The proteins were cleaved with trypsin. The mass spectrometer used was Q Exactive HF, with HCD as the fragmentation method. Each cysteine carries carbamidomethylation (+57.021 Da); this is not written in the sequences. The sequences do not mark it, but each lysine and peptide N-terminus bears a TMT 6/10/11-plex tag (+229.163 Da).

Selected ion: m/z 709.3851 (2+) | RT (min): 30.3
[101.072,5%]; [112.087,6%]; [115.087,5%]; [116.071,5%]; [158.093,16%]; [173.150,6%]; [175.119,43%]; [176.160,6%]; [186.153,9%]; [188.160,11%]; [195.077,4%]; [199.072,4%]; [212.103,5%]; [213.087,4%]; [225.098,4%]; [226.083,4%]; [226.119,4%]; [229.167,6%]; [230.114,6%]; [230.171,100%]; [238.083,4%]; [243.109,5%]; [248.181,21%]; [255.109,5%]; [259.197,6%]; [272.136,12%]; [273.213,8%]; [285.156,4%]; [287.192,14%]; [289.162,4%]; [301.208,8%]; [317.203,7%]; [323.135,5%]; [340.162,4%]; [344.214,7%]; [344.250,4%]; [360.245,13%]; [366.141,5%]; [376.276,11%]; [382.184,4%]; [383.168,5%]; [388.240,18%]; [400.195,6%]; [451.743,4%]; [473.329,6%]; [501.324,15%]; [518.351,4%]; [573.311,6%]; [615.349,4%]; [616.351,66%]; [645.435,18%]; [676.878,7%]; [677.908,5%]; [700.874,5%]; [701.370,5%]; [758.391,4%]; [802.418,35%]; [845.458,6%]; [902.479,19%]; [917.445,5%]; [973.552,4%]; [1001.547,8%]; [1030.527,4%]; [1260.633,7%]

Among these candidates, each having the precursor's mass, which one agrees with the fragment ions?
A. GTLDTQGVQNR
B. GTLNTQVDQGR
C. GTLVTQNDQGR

A, peptide GTLDTQGVQNR.

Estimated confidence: 0.99
Identified fragments: immonium Q 101.072; immonium R-NH3 112.087; y1-NH3+ 158.093; y1+ 175.119; internal-TQ-H2O 212.103; internal-TQ 230.114; whole tag 230.171; internal-QN 243.109; a1+ 259.197; y2-NH3+ 272.136; internal-QGV 285.156; b1+ 287.192; y2+ 289.162; a2+ 360.245; b2+ 388.240; y3-NH3+ 400.195; a3+ 473.329; b3+ 501.324; y5+ 573.311; b4+ 616.351; parent-NH3++ 700.874; y6+ 701.370; y7+ 802.418; b6+ 845.458; b7+ 902.479; y8+ 917.445; a8+ 973.552; b8+ 1001.547; y9+ 1030.527